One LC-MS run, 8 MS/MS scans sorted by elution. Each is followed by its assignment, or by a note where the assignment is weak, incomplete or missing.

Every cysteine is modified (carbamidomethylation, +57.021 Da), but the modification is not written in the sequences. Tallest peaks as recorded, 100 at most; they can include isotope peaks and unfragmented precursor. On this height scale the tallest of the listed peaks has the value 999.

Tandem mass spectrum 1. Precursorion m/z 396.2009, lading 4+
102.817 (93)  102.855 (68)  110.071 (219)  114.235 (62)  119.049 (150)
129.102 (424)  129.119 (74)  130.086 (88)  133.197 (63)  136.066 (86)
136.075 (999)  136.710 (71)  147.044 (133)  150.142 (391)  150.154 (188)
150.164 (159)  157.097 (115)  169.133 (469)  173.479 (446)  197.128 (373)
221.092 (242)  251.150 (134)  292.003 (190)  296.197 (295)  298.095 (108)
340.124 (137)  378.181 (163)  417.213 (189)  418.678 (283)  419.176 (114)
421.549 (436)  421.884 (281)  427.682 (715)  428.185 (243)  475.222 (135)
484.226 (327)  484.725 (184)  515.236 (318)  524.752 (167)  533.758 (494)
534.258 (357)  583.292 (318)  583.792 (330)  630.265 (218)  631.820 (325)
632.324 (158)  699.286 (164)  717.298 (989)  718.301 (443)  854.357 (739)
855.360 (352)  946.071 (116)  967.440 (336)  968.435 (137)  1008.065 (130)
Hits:
* YGVPVVLHSDHCAK | 99%
Molecular formula: C70H108N20O20S
Bonds covered: 10 of 13
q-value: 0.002
Observed mass: 1580.774 Da
Cleavage: one end was not made by the enzyme
What each peak is:
mz,ion
136.075,Imm-Y
717.298,y6+
854.357,y7+
427.682,y7++
533.758,y9++
169.133,VP-CO internal
718.301,y6+ M+1
421.549,y11+++
129.102,y1-H2O+
197.128,VP internal
534.258,y9++ M+1
855.360,y7+ M+1
967.440,y8+
583.792,y10++ M+1
484.226,y8++
631.820,y11++
583.292,y10++
515.236,y4+
296.197,VPV internal
418.678,y7-H2O++
421.884,y11+++ M+1
428.185,y7++ M+1
221.092,b2+
110.071,Imm-H
630.265,y5+
417.213,b4+
484.725,y8++ M+1
524.752,y9-H2O++
699.286,y6-H2O+
378.181,y3+
632.324,y11++ M+1
340.124,HSD internal
968.435,y8+ M+1
475.222,y8-H2O++
251.150,LH internal
157.097,GV internal
419.176,y7-H2O++ M+1
298.095,HC internal
130.086,y1-NH3+

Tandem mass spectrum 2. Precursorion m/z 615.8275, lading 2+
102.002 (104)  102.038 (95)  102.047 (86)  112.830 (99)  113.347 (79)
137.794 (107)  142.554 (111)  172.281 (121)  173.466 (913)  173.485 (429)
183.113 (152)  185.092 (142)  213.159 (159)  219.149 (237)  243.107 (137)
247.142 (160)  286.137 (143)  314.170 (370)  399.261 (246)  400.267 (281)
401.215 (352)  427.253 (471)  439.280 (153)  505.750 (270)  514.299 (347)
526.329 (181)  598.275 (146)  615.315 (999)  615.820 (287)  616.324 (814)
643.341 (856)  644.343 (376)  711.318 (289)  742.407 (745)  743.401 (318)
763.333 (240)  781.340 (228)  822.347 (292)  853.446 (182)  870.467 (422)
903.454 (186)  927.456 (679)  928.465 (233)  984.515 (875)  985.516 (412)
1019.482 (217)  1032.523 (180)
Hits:
* VFNQVEIRPE | 99%
Molecular formula: C55H87N15O17
Bonds covered: 6 of 9
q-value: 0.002
Observed mass: 1229.640 Da
Cleavage: one end was not made by the enzyme
What each peak is:
mz,ion
984.515,y8+
643.341,y5+
742.407,y6+
870.467,y7+
985.516,y8+ M+1
644.343,y5+ M+1
401.215,y3+
514.299,y4+
219.149,a2+
853.446,y7-NH3+
247.142,b2+

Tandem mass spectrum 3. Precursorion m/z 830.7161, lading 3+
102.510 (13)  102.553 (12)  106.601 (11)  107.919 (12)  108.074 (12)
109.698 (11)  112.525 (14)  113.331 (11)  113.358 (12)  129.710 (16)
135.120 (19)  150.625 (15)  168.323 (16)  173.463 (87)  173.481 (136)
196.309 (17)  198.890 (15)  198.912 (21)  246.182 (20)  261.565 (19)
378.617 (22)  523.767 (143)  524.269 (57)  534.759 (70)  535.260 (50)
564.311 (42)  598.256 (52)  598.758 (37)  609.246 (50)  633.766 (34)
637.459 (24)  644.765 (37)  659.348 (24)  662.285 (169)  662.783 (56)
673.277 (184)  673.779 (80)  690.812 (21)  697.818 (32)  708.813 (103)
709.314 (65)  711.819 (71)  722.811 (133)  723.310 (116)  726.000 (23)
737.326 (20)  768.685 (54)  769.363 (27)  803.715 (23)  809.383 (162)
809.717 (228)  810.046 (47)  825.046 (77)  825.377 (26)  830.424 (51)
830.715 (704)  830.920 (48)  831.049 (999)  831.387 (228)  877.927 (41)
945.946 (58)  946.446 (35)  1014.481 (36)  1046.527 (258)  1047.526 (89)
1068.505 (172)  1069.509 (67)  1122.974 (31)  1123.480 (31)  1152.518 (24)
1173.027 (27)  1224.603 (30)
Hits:
* SVEM[+15.9949]HHESLEAGVPGDNVGFNVK + a sodium ion in place of a proton (+21.982 Da) (site open) | 40%
* other | 60%
Observed mass: 2489.126 Da
What each peak is:
mz,ion
831.049,precursor+++ M+1
830.715,precursor+++
831.387,precursor+++ M+2
809.717,precursor-CH4SO+++ M+1
1068.505,y10+
662.285,b12++
809.383,precursor-CH4SO+++
825.046,precursor-NH3+++
711.819,b13++
534.759,y10++
1069.509,y10+ M+1
945.946,y18++
662.783,b12++ M+1
768.685,y21+++
598.256,b10++
535.260,y10++ M+1
810.046,precursor-CH4SO+++ M+2
564.311,y5+
598.758,b10++ M+1
1014.481,y19++
946.446,y18++ M+1
633.766,b11++
1122.974,b21++
1123.480,b21++ M+1
1224.603,y12+
825.377,precursor-NH3+++ M+1
1152.518,y21++
246.182,y2+

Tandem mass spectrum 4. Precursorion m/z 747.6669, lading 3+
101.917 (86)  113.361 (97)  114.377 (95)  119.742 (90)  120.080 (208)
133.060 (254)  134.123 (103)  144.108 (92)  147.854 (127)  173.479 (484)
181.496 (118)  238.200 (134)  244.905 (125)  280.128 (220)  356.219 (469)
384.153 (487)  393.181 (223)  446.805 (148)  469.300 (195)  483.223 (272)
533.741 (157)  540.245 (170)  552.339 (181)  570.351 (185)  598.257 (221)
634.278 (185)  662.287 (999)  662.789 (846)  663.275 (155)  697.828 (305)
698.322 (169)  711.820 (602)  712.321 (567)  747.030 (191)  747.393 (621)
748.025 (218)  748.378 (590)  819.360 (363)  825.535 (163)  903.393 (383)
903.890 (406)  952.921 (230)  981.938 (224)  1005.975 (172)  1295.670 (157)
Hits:
* SVEM[+15.9949]HHESLEAGVPGDNVGFN | 90%
Molecular formula: C94H141N27O35S
Bonds covered: 8 of 20
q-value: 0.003
Observed mass: 2239.979 Da
Cleavage: one end was not made by the enzyme
What each peak is:
mz,ion
662.287,b12++
662.789,b12++ M+1
711.820,b13++
712.321,b13++ M+1
384.153,PGDN internal
903.890,b17++ M+1
903.393,b17++
819.360,y8+
483.223,PGDNV internal
133.060,y1+
952.921,b18++
598.257,b10++
280.128,y2+
120.080,Imm-F
540.245,PGDNVG internal
533.741,b9++

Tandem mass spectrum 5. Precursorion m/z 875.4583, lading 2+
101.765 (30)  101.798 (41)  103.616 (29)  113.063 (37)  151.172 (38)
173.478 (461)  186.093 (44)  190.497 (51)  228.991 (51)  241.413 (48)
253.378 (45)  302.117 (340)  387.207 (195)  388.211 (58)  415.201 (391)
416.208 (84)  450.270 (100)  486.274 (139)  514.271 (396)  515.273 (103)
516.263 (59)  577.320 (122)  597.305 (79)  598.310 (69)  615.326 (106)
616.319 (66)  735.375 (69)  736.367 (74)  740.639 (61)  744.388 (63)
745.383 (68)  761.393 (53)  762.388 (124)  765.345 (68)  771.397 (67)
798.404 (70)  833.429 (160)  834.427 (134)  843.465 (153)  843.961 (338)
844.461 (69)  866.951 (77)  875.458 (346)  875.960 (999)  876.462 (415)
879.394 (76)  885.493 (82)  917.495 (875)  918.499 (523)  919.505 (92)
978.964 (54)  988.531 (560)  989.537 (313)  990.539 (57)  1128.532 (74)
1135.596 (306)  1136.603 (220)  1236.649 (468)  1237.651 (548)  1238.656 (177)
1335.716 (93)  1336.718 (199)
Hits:
* PGM[+15.9949]IVTFAPSGVTTEVK | 90%
Molecular formula: C78H128N18O25S
Bonds covered: 7 of 16
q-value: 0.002
Observed mass: 1748.902 Da
What each peak is:
mz,ion
917.495,y9+
988.531,y10+
1237.651,y12+ M+1
918.499,y9+ M+1
1236.649,y12+
514.271,b5+
415.201,b4+
875.458,precursor++
302.117,b3+
989.537,y10+ M+1
1135.596,y11+
1136.603,y11+ M+1
387.207,a4+
1238.656,y12+ M+2
833.429,b8+
843.465,precursor-CH4SO++
486.274,a5+
834.427,b8+ M+1
762.388,b7+
577.320,y5+
515.273,b5+ M+1
450.270,b5-CH4SO+
1335.716,y13+
919.505,y9+ M+2
416.208,b4+ M+1
597.305,b6-H2O+
866.951,precursor-NH3++
388.211,a4+ M+1
990.539,y10+ M+2

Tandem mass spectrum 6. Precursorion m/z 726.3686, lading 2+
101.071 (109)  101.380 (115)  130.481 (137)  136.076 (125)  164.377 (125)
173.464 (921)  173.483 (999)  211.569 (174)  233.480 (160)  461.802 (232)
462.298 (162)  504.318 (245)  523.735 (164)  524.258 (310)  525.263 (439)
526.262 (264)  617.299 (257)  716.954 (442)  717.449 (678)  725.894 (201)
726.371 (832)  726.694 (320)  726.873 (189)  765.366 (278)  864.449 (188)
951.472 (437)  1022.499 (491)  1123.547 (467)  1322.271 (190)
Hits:
* SLQTASVQWFER | 90%
Molecular formula: C65H98N18O20
Bonds covered: 5 of 11
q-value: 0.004
Observed mass: 1450.723 Da
Cleavage: one end was not made by the enzyme
What each peak is:
mz,ion
726.371,precursor++
1022.499,y8+
1123.547,y9+
951.472,y7+
765.366,y5+
617.299,y10-H2O++
726.873,precursor++ M+1
864.449,y6+
101.071,Imm-Q

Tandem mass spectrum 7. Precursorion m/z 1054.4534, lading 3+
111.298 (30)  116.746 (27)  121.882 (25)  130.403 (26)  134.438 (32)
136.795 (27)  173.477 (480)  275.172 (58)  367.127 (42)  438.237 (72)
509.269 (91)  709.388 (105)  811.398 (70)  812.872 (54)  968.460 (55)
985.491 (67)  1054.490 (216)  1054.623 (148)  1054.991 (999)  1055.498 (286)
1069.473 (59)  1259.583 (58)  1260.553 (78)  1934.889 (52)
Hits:
* IPGGASQAEEEEEGEDLCNCEFSLAYGAK selected as M+1 | 90%
Molecular formula: C131H198N34O53S2
Bonds covered: 8 of 28
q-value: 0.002
Observed mass: 3160.338 Da (M+1 peak)
What each peak is:
mz,ion
709.388,y7+
509.269,y5+
438.237,y4+
811.398,b9+
985.491,y9+
1069.473,b11+
1259.583,y11+
275.172,y3+
968.460,y9-NH3+

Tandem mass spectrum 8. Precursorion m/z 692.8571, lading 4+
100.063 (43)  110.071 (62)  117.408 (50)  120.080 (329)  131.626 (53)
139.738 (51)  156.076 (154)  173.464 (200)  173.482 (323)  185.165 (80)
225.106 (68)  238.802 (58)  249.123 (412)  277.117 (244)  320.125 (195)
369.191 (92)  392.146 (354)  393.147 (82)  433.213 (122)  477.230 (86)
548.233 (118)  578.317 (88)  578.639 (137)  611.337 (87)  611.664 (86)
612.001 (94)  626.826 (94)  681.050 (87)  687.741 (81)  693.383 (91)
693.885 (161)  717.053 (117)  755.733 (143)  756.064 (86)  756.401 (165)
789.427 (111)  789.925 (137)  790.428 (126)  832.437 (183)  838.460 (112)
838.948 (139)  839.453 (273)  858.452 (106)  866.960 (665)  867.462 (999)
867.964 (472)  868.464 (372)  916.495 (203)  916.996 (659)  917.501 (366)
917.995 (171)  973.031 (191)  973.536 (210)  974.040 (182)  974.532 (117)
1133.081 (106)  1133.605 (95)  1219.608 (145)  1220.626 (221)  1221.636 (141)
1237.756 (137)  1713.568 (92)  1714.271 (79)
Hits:
* FEDIDGFLVGGASLKPEFHNIINVH | 90%
Molecular formula: C128H190N32O37
Bonds covered: 10 of 24
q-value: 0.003
Observed mass: 2767.399 Da
Cleavage: one end was not made by the enzyme
What each peak is:
mz,ion
867.462,y16++ M+1
866.960,y16++
867.964,y16++ M+2
249.123,a2+
868.464,y16++ M+3
392.146,b3+
120.080,Imm-F
277.117,b2+
973.536,y18++ M+1
916.495,y17++
320.125,DGF internal
973.031,y18++
974.040,y18++ M+2
156.076,y1+
1219.608,y10+
717.053,y20+++
838.460,y15++
858.452,y16-NH3++
369.191,y3+
578.317,y16+++
611.337,y17+++
393.147,b3+ M+1
110.071,Imm-H

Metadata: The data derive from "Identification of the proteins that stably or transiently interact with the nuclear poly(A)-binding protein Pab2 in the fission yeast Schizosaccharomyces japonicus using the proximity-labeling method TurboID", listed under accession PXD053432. Organism: Schizosaccharomyces japonicus. For digestion, trypsin was used. Instrument: Orbitrap Fusion, HCD.